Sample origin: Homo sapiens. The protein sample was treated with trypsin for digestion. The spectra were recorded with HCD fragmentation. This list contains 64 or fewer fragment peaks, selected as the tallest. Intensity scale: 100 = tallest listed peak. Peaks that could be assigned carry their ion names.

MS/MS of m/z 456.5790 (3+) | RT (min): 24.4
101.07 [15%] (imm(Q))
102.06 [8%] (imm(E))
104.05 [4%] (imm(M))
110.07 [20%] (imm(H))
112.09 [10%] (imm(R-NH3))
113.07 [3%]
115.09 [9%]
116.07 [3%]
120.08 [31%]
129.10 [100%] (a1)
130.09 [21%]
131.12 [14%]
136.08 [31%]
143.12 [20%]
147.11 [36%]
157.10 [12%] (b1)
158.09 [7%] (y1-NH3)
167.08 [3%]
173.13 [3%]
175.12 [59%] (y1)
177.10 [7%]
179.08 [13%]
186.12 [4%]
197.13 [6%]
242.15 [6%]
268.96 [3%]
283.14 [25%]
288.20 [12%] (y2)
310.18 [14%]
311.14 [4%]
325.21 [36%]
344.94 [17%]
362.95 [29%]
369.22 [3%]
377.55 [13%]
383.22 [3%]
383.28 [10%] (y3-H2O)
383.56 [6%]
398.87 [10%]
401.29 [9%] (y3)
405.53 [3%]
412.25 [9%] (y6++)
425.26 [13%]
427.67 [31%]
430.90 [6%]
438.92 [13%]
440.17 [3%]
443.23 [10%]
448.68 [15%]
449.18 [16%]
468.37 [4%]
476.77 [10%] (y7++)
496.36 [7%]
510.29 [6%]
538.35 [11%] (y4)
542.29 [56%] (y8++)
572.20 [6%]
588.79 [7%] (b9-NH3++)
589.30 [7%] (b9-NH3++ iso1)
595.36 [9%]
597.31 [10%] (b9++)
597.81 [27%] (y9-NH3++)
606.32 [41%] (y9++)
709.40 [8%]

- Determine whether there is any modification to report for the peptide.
  Yep: carbamylation on the N-terminus.

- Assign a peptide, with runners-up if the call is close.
  [Carbamyl]-LQMEREHLLR (99%)

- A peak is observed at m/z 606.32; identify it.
  That's y9++ at m/z 606.32, in other words the last 9 residues (QMEREHLLR), charge 2+.

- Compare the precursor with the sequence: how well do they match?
  Calculated m/z: 456.5786; error: +0.9 ppm.

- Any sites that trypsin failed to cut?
  1 in total, after R5.

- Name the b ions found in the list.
  b1 and b9.